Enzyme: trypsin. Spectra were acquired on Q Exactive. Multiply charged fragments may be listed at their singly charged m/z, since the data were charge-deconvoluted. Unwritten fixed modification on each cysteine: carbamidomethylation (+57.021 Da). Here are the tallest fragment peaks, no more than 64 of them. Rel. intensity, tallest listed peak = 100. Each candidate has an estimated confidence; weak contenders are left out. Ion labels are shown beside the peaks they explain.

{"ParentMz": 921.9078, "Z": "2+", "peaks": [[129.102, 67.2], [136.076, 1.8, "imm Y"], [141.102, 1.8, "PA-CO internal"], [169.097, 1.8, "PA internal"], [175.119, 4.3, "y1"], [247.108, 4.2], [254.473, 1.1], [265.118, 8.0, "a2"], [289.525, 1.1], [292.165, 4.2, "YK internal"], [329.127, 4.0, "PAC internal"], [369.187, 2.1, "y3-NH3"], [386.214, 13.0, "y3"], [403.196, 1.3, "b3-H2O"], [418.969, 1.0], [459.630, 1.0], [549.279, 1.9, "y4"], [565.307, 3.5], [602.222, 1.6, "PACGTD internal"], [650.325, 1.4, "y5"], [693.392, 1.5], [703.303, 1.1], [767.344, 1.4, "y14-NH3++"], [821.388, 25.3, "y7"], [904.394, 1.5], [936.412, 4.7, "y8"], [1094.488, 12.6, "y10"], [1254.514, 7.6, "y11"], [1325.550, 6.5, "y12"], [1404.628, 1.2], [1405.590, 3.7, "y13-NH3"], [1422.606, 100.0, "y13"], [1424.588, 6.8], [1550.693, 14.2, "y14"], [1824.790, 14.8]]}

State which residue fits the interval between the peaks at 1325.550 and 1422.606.
Gap 97.056: proline (P), residue mass 97.053.

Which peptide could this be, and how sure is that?
EYKPACGTDGNTYPNR (confident)

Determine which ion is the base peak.
That's y13 at m/z 1422.606, in other words the last 13 residues (PACGTDGNTYPNR), charge 1+.